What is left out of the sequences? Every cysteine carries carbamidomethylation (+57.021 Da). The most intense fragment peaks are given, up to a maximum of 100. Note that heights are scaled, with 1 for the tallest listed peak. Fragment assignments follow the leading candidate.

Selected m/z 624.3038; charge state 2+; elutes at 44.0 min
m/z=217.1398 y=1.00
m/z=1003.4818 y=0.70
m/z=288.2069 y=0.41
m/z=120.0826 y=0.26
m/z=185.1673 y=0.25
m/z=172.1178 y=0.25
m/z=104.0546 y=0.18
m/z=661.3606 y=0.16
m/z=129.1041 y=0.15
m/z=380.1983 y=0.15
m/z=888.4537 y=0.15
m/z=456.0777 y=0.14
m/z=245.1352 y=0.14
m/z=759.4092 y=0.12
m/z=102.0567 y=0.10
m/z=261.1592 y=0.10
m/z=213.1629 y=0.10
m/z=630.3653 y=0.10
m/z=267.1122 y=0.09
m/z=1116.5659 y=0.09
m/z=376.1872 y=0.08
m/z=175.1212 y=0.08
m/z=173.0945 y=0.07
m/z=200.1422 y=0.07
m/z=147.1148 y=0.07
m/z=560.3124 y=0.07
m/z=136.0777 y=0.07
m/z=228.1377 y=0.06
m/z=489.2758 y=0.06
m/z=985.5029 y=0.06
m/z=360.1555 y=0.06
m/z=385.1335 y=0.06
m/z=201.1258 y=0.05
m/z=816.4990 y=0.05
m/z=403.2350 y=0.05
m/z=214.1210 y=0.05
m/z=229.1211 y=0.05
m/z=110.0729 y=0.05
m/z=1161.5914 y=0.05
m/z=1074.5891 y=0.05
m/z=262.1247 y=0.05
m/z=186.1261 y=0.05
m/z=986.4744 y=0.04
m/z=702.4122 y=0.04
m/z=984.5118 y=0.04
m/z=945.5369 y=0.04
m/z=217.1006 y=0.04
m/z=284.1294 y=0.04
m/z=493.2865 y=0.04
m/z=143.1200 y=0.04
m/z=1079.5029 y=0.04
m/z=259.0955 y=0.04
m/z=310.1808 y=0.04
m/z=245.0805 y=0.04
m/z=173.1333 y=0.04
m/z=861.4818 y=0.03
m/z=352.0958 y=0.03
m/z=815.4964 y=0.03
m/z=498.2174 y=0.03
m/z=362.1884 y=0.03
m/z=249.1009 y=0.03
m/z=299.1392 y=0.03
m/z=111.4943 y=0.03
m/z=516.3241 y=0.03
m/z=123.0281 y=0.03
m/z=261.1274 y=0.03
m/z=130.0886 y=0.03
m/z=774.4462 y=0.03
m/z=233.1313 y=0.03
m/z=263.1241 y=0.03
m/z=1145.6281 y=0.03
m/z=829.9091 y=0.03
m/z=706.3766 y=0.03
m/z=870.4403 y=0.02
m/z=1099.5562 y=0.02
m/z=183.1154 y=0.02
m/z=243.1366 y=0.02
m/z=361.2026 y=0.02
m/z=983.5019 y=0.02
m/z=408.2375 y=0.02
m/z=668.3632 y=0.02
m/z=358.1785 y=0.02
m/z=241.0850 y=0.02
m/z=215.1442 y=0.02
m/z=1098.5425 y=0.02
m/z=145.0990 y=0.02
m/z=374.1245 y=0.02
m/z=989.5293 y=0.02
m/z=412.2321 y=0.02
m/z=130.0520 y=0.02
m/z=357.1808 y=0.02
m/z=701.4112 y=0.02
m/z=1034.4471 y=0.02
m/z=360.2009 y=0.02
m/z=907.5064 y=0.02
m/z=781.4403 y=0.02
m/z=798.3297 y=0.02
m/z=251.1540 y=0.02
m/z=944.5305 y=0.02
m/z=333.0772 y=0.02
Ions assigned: 175.12 = y(1), 288.21 = y(2), 403.24 = y(3), 516.32 = y(4), 630.37 = y(5), 759.41 = y(6), 888.45 = y(7), 1003.48 = y(8), 1116.57 = y(9), 245.14 = b(2), 870.44 = y(7)-H2O, 217.14 = a(2), 200.14 = internal NL-CO, 201.13 = internal ID-CO, 228.14 = internal NL, 229.12 = internal ID, 241.09 = internal EE-H2O, 245.08 = internal DE, 259.10 = internal EE, 357.18 = internal ENL, 374.12 = internal DEE, 102.06 = immonium E, 104.05 = immonium M
Interpretation: MIDEENLDIR [0.90]
Modified residues: none
Elemental formula: C51H86N14O20S
Calculated monoisotopic mass: 1246.5864 Da
Mass error: +5.4 ppm
Matched intensity: 47%
Cleavages seen: 9 of 9
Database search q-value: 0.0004
Protein: UPF0210 protein RAK27_07590 (RAK27_07590, A0AAW9K5K6)

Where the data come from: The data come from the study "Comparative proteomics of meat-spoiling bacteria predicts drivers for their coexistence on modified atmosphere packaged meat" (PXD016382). Sample details: material: bacterial cells; medium: meat simulation medium; time: exponential growth phase. Proteins were digested with trypsin. Instrument: Q Exactive HF-X (fragmentation by HCD).